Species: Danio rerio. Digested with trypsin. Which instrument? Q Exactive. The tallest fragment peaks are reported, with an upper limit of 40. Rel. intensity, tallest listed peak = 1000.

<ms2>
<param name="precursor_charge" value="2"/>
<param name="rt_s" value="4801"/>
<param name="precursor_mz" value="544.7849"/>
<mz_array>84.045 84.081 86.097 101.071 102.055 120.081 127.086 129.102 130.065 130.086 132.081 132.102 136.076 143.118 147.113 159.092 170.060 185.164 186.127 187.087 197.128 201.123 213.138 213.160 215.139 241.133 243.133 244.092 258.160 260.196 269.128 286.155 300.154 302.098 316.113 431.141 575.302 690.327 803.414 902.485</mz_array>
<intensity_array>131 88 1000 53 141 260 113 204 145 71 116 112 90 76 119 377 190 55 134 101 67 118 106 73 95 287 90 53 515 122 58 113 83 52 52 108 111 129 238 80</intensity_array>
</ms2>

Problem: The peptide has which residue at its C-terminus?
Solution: Lysine, K.

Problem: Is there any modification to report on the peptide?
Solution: The answer is no.

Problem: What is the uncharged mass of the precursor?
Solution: Neutral mass: 1087.555 Da; formula: (m/z − 1.00728) × 2.

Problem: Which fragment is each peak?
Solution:
84.05,imm E-H2O
84.08,imm K-NH3
86.10,imm L/I
102.06,imm E
129.10,y1-H2O
130.09,y1-NH3
147.11,y1
159.09,imm W
185.16,int(VI-CO)
213.16,int(VI)
215.14,int(EI-CO)
243.13,int(EI)
258.16,a2
260.20,y2
286.16,b2
302.10,int(DGE)
316.11,int(GEE)
431.14,int(DGEE)
575.30,y5
690.33,y6
803.41,y7
902.49,y8

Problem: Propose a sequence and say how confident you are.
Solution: WVIDGEEIK (confidence 0.99)

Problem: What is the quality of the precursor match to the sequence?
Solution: Expected m/z 544.7848; deviation +0.2 ppm.